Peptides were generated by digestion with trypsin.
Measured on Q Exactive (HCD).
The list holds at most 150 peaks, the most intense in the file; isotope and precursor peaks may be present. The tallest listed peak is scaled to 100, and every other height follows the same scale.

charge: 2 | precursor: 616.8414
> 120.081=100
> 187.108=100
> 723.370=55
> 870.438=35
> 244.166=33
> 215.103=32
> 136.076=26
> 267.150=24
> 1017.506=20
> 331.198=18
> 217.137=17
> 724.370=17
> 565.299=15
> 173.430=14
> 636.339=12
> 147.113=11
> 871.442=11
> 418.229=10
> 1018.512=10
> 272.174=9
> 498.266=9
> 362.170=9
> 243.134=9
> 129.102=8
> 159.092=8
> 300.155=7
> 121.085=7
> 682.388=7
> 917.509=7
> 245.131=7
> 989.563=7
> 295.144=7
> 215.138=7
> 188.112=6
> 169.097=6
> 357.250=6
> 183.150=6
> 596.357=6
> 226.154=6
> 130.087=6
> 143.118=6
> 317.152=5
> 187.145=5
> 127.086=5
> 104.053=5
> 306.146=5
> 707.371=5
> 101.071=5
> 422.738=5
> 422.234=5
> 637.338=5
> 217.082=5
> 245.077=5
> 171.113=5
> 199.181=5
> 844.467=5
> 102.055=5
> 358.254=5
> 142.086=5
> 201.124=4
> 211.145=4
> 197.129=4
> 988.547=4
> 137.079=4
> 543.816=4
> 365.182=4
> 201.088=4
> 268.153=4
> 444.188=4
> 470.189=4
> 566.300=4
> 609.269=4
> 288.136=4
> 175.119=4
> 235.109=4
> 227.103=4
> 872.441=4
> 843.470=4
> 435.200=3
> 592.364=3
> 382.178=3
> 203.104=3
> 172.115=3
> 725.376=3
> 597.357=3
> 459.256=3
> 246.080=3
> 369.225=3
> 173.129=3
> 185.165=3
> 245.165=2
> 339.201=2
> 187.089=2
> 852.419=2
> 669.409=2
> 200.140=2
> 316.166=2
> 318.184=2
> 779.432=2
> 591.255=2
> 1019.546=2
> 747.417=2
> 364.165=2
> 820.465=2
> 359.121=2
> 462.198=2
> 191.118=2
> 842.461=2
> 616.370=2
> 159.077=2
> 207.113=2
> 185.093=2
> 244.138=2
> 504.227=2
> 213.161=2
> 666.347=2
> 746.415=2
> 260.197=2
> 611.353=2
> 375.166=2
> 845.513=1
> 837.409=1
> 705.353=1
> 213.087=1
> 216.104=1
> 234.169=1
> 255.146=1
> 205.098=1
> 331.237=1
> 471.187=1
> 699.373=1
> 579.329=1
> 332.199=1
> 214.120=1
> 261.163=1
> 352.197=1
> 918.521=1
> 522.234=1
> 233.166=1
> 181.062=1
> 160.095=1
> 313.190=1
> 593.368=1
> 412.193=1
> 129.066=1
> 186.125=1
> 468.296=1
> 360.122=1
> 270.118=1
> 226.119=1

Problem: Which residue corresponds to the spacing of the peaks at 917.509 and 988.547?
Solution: A gap of 71.038 fits alanine (A), residue mass 71.037.

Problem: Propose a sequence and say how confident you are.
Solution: MIAPIFNDLAK
Confidence: 95%
Alternative assignments: none

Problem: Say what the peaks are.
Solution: y1 at 147.113; y3 at 331.237; y6 at 707.371; y7 at 820.465; y8 at 917.509; y8(2+) at 459.256; y9 at 988.547; b2 at 245.131; b3 at 316.166; y1-18 at 129.102; y1-17 at 130.087; y2-18 at 200.140; y2-17 at 201.124; a2 at 217.137; imm M at 104.053; imm F at 120.081; imm F iso1 at 121.085

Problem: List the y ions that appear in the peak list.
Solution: y1, y3, y6, y7, y8 and y9.

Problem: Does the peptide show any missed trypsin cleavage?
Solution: Missed cleavages: none.

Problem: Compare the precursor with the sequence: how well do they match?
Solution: Error +3.9 ppm vs. calculated m/z 616.8390.

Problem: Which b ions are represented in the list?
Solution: b2 and b3.